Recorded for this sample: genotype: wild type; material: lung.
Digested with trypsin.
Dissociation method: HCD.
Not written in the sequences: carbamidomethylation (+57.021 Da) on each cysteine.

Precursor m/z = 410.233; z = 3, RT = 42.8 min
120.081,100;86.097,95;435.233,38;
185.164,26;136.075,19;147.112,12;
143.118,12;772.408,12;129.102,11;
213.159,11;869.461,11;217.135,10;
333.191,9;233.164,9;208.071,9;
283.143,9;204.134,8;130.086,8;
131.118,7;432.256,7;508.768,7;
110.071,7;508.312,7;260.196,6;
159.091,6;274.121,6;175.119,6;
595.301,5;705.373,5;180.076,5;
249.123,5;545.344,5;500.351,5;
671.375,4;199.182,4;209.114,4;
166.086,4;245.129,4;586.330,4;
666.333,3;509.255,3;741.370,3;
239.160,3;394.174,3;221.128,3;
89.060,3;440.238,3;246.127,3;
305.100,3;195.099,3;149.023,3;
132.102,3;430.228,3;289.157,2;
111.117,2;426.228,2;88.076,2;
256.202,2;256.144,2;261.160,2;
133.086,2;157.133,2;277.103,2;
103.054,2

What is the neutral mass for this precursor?
The expression (m/z − 1.00728) × 3 evaluates to 1227.677 Da.

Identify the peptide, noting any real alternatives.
{"VLFPWRPEGK": "99%"}

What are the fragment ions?
147.112: y1+; 204.134: y2+; 430.228: y4+; 586.330: y5+; 772.408: y6+; 869.461: y7+; 435.233: y7++; 508.768: y8++; 213.159: b2+; 129.102: y1-H2O+; 130.086: y1-NH3+; 426.228: y7-H2O++; 185.164: a2+; 217.135: int. FP-CO; 233.164: int. LF-CO; 245.129: int. FP; 261.160: int. LF; 440.238: int. PWR; 666.333: int. PWRPE; 86.097: immonium L/I; 120.081: immonium F; 159.091: immonium W

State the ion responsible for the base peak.
The peak at m/z 120.081 belongs to immonium F, i.e. the immonium ion of phenylalanine.

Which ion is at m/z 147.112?
The ion observed at m/z 147.112 is y1+. It represents the last residue (K), charge 1+.

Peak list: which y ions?
y1, y2, y4, y5, y6, y7 and y8.

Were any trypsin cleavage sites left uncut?
There are none.